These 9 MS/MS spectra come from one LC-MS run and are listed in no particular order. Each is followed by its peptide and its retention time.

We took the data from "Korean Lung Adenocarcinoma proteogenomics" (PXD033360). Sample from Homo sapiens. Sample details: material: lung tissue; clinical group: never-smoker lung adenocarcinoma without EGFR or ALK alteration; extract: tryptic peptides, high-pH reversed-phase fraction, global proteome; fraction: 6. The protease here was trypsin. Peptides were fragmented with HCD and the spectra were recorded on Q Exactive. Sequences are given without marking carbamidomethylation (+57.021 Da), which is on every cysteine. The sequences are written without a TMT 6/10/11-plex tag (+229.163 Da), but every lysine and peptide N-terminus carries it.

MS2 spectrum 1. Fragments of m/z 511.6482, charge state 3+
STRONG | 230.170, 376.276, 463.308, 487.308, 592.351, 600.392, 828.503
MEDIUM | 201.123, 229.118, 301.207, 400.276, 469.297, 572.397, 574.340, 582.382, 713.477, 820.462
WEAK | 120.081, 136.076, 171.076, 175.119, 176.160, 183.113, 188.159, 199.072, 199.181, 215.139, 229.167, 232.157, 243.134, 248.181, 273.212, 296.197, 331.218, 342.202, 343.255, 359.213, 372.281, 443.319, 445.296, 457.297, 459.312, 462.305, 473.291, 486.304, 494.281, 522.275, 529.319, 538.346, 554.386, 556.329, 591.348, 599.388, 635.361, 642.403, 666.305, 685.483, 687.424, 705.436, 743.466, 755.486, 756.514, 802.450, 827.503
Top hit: AVSLIDLESK
P(correct): 99%
Peak annotations: 183.113 int. SL-H2O, 201.123 int. SL, 215.139 int. LE-CO, 229.118 int. ID, 230.170 tag ion, 232.157 y2++, 243.134 int. LE, 273.212 a1, 301.207 b1, 342.202 int. LID, 372.281 a2, 376.276 y1, 400.276 b2, 445.296 y2-H2O, 459.312 a3, 463.308 y2, 469.297 b3-H2O, 487.308 b3, 572.397 a4, 574.340 y3-H2O, 582.382 b4-H2O, 592.351 y3, 600.392 b4, 685.483 a5, 687.424 y4-H2O, 705.436 y4, 713.477 b5, 802.450 y5-H2O, 820.462 y5, 828.503 b6
RT (min): 152.6

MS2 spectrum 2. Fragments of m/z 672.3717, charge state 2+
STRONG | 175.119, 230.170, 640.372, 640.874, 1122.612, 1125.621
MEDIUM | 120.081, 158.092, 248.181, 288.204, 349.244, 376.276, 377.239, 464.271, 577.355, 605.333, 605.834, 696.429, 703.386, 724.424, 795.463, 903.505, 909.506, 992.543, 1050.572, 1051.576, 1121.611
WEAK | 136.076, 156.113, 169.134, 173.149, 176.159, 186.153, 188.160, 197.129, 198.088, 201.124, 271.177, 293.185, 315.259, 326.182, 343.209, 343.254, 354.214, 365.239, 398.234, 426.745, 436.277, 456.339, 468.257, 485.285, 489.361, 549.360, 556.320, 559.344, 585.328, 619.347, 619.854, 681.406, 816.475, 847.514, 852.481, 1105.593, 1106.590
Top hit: FSLFAGGM(ox)LR
P(correct): 99%
Peak annotations: 120.081 imm(F), 158.092 y1-NH3, 175.119 y1, 230.170 tag ion, 271.177 y2-NH3, 288.204 y2, 349.244 a1, 377.239 b1, 436.277 a2, 464.271 b2, 485.285 y5-CH4SO, 549.360 a3, 556.320 y6-CH4SO, 559.344 b3-H2O, 577.355 b3, 640.372 parent-CH4SO++, 640.874 parent-CH4SO++ iso1, 696.429 a4, 703.386 y7-CH4SO, 724.424 b4, 795.463 b5, 816.475 y8-CH4SO, 852.481 b6, 903.505 y9-CH4SO, 909.506 b7, 992.543 b8-CH4SO
RT (min): 156.4

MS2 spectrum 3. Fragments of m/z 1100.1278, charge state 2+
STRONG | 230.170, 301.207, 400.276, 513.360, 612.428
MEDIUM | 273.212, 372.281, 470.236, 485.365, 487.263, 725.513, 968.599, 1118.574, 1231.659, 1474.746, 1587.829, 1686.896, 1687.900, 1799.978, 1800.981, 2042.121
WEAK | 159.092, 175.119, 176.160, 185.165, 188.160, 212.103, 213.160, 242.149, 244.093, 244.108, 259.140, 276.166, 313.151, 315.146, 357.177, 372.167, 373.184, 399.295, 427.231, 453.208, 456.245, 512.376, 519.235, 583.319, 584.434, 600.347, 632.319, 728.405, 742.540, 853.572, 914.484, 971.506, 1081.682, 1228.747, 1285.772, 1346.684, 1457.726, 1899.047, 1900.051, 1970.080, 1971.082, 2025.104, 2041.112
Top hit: AVIVIQDIFGWQLPNTR
P(correct): 99%
Peak annotations: 159.092 imm(W), 175.119 y1, 185.165 int. VI-CO, 212.103 int. PN, 213.160 int. VI, 230.170 tag ion, 242.149 int. IQ, 244.093 int. QD, 244.108 int. GW, 259.140 y2-NH3, 273.212 a1, 276.166 y2, 301.207 b1, 313.151 int. PNT, 315.146 int. WQ, 357.177 int. IQD, 372.167 int. GWQ, 372.281 a2, 373.184 y3-NH3, 400.276 b2, 456.245 int. VIQD, 470.236 y4-NH3, 485.365 a3, 487.263 y4, 513.360 b3, 519.235 int. FGWQ, 583.319 y5-NH3, 584.434 a4, 600.347 y5, 612.428 b4, 725.513 b5, 728.405 y6, 853.572 b6, 914.484 y7, 968.599 b7, 971.506 y8, 1081.682 b8, 1118.574 y9, 1228.747 b9, 1231.659 y10, 1285.772 b10, 1346.684 y11, 1457.726 y12-NH3, 1474.746 y12, 1587.829 y13, 1686.896 y14, 1687.900 y14 iso1, 1799.978 y15, 1800.981 y15 iso1, 1899.047 y16, 1900.051 y16 iso1
RT (min): 179.7

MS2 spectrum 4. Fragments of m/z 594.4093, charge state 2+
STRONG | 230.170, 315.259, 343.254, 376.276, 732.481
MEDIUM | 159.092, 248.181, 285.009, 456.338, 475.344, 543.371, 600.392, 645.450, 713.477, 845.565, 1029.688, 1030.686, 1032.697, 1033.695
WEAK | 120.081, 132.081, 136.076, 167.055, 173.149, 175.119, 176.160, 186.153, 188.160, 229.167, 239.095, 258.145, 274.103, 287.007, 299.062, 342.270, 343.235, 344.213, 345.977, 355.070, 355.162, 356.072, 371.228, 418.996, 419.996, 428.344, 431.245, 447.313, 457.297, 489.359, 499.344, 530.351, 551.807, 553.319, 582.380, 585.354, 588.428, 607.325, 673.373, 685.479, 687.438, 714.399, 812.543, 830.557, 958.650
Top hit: IISGLVK
P(correct): 99%
Peak annotations: 230.170 tag ion, 258.145 int. ISG, 315.259 a1, 343.254 b1, 371.228 int. ISGL, 376.276 y1, 428.344 a2, 456.338 b2, 475.344 y2, 543.371 b3, 582.380 b4-H2O, 588.428 y3, 600.392 b4, 645.450 y4, 685.479 a5, 713.477 b5, 732.481 y5, 812.543 b6, 845.565 y6
RT (min): 143.0

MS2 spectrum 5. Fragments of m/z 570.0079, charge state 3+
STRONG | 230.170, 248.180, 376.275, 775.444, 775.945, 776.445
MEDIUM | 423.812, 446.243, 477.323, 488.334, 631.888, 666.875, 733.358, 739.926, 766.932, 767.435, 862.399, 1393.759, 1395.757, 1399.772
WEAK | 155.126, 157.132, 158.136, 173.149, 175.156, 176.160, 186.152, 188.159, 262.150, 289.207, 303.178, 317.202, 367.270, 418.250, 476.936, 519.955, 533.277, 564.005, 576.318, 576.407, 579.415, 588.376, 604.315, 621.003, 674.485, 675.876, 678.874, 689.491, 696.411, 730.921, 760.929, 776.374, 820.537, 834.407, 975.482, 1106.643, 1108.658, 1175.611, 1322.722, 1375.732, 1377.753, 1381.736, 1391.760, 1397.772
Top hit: SESAEELKK
P(correct): 99%
Peak annotations: 230.170 tag ion, 289.207 a1, 317.202 b1, 367.270 y2++, 376.275 y1, 418.250 a2, 423.812 y3++, 446.243 b2, 488.334 y4++, 533.277 b3, 564.005 parent-H2O+++, 576.318 a4, 588.376 y6++, 604.315 b4, 631.888 y7++, 666.875 b8++, 696.411 y8++, 733.358 b5, 834.407 a6, 862.399 b6, 975.482 b7
RT (min): 90.7

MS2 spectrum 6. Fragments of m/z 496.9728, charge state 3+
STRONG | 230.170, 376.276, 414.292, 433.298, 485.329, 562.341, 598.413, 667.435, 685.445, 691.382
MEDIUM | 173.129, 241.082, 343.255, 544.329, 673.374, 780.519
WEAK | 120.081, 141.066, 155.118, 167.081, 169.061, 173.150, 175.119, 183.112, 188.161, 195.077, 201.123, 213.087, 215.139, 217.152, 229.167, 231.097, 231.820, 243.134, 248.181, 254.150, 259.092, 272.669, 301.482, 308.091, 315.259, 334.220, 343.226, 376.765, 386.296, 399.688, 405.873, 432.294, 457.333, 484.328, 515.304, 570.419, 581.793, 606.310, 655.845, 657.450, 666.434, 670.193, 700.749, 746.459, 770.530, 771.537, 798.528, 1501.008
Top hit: LAALSIEEGK
P(correct): 99%
Peak annotations: 173.129 int. LS-CO, 183.112 int. LS-H2O, 201.123 int. LS, 215.139 int. IE-CO, 217.152 y2++, 230.170 tag ion, 231.097 int. EE-CO, 241.082 int. EE-H2O, 243.134 int. IE, 259.092 int. EE, 272.669 y3-H2O++, 315.259 a1, 343.255 b1, 376.276 y1, 386.296 a2, 414.292 b2, 433.298 y2, 457.333 a3, 485.329 b3, 544.329 y3-H2O, 562.341 y3, 570.419 a4, 598.413 b4, 657.450 a5, 667.435 b5-H2O, 673.374 y4-H2O, 685.445 b5, 691.382 y4, 770.530 a6, 780.519 b6-H2O, 798.528 b6
RT (min): 143.5

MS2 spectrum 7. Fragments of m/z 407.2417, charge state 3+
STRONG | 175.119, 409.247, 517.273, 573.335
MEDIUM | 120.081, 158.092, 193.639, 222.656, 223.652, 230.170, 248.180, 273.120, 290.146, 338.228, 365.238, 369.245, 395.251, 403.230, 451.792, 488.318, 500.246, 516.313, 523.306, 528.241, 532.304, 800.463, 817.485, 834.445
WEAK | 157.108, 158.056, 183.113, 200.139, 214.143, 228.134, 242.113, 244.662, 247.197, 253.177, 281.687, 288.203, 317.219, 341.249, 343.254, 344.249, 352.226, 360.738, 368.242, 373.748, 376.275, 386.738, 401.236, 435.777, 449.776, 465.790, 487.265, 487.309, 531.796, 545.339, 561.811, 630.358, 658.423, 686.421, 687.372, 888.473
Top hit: RFGLNIDR
P(correct): 99%
Peak annotations: 120.081 imm(F), 157.108 y1-H2O, 158.092 y1-NH3, 175.119 y1, 193.639 b1++, 200.139 int. LN-CO, 228.134 int. LN, 230.170 tag ion, 273.120 y2-NH3, 290.146 y2, 352.226 b4++, 401.236 parent-H2O+++, 403.230 y3, 409.247 b5++, 465.790 b6++, 500.246 y4-NH3, 516.313 b2-NH3, 517.273 y4, 523.306 b7++, 573.335 b3-NH3, 630.358 y5, 686.421 b4-NH3, 687.372 y6, 800.463 b5-NH3, 817.485 b5, 834.445 y7
RT (min): 103.5

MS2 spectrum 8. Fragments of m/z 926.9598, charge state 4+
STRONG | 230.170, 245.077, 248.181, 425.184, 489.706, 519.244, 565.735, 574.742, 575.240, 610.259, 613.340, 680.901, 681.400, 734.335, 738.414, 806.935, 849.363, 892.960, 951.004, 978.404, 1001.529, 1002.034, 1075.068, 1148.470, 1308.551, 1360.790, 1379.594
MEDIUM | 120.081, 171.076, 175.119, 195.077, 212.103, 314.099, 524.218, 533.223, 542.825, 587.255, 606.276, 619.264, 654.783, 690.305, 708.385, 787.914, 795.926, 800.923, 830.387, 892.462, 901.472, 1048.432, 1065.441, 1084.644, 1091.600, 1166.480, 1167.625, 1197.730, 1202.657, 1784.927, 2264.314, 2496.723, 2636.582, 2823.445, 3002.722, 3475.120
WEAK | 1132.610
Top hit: ECSQDESTAAAIFTVQM(ox)DDYLGGKPVQNR
P(correct): 90%
Peak annotations: 120.081 imm(F), 175.119 y1, 230.170 tag ion, 519.244 b2, 542.825 y8++, 606.276 b3, 613.340 y5, 680.901 y10++, 681.400 y10++ iso1, 734.335 b4, 738.414 y11++, 795.926 y12++, 849.363 b5, 978.404 b6, 1065.441 b7, 1084.644 y8, 1148.470 b8-H2O, 1166.480 b8, 1197.730 y9, 1308.551 b10, 1360.790 y10, 1379.594 b11
RT (min): 138.5

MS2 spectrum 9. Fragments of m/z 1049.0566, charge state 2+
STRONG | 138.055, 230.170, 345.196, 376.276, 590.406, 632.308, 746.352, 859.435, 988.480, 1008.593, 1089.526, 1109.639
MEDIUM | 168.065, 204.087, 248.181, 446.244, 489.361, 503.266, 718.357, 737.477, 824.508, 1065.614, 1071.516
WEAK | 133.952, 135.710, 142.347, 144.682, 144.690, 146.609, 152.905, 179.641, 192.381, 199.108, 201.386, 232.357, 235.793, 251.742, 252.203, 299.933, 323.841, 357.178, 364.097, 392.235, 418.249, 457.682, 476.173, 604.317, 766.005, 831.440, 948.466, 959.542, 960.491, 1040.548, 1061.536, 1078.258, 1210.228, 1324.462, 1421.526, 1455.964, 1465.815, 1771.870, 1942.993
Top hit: DTGENLETPSSFTIK
P(correct): 99%
Peak annotations: 199.108 int. TP, 230.170 tag ion, 345.196 b1, 357.178 int. ENL, 376.276 y1, 418.249 a2, 446.244 b2, 489.361 y2, 503.266 b3, 590.406 y3, 604.317 a4, 632.308 b4, 718.357 a5, 737.477 y4, 746.352 b5, 824.508 y5, 831.440 a6, 859.435 b6, 988.480 b7, 1008.593 y7, 1040.548 parent-NH3++, 1061.536 a8, 1071.516 b8-H2O, 1089.526 b8, 1109.639 y8, 1465.815 y11
RT (min): 142.1